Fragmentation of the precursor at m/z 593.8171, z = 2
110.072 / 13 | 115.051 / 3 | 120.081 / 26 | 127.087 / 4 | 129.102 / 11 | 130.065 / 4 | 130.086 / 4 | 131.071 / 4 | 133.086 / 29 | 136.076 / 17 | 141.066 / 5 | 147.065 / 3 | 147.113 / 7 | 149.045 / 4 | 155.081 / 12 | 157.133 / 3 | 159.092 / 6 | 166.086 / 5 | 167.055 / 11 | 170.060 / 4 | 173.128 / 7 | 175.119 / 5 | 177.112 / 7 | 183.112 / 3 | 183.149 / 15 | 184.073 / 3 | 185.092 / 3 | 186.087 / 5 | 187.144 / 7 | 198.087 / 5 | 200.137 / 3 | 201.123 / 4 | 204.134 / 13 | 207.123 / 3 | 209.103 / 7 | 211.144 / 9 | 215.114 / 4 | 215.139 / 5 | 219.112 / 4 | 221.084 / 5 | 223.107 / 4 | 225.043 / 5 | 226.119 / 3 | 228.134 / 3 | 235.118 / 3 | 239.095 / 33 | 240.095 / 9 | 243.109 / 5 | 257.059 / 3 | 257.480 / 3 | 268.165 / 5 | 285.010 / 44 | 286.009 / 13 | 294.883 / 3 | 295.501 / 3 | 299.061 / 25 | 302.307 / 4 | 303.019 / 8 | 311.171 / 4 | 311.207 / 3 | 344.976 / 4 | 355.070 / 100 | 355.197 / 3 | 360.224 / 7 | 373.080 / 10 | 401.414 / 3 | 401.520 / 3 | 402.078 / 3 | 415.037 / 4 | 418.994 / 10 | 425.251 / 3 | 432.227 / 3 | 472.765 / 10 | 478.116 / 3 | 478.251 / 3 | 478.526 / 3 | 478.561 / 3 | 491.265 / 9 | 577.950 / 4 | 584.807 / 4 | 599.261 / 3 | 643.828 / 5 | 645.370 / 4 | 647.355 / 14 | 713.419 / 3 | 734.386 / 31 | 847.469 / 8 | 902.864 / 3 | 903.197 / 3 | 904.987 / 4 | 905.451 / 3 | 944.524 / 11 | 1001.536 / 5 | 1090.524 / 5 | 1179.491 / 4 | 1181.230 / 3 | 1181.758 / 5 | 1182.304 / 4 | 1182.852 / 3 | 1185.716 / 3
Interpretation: GGAGPLSGVMGVGK
Certainty: 99%
PTMs: none; Monoisotopic mass: 1185.6176 Da; Precursor error: +1.7 ppm; Matched intensity: 19%; From protein: Protein tyrosine kinase 9/actin monomer-binding protein (A0A0F7SM94); Protein positions: 171-184; Species: Phaffia rhodozyma
What each peak is: y1 147.11; y2 204.13; y4 360.22; y5 491.27; y7 647.36; y8 734.39; y9 847.47; y10 944.52; y10^2 472.77; y11 1001.54; b2 115.05; b3 186.09; b4 243.11; y1-18 129.10; y1-17 130.09; a4 215.11; p-18^2 584.81

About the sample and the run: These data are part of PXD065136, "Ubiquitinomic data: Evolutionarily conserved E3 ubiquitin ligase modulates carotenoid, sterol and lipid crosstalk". Sample source (organism): Phaffia rhodozyma. Experimental condition: strain: CBS 6938; genotype: wild type; material: cells; time: 12 h culture; extract: K-ε-GG ubiquitin remnant peptide enrichment. Peptides were generated by digestion with trypsin. Acquired on Q Exactive HF-X with HCD.